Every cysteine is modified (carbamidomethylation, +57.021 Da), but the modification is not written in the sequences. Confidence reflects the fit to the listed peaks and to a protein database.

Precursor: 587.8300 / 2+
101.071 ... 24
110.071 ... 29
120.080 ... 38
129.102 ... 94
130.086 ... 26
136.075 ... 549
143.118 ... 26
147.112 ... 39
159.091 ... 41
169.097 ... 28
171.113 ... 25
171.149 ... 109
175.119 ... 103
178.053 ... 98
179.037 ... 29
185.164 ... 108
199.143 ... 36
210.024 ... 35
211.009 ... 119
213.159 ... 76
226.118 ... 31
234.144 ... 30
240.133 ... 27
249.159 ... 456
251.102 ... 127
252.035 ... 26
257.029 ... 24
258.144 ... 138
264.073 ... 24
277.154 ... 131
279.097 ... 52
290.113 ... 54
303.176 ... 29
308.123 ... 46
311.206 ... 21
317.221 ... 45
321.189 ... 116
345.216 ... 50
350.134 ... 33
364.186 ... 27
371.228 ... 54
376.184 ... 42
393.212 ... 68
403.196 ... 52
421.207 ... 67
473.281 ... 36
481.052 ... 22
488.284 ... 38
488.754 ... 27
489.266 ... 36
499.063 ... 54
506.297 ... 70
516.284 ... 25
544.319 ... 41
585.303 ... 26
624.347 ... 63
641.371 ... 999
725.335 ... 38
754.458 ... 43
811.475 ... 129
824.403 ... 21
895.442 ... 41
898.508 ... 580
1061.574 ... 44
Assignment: LYSGLPAGIQR
Conf.: 98%
Modified residues: none; Formula: C53H87N15O15; Bond coverage: 9 of 10; Order not shown by the fragments: G8-I9
Fragment annotation: 101.071: immonium Q, 136.075: immonium Y, 143.118: int. GL-28, 169.097: int. PA, 171.113: int. GL, 175.119: y1, 226.118: int. PAG, 240.133: int. SGL-18, 249.159: a2, 251.102: int. YS, 258.144: int. SGL, 277.154: b2, 290.113: int. YSG-18, 303.176: y2, 308.123: int. YSG, 321.189: y6^2+, 364.186: b3, 393.212: a4, 403.196: b4-18, 421.207: b4, 473.281: y4, 516.284: b5-18, 544.319: y5, 624.347: y6-17, 641.371: y6, 754.458: y7, 811.475: y8, 898.508: y9, 1061.574: y10

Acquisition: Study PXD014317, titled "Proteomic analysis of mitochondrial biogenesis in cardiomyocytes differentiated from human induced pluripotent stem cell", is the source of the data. The study's record names Homo sapiens and Mus musculus. Sample conditions: material: heart; time: adult (90 days); extract: mitochondria-enriched protein extract. Cleaved with trypsin. What were the spectra measured on? Q Exactive.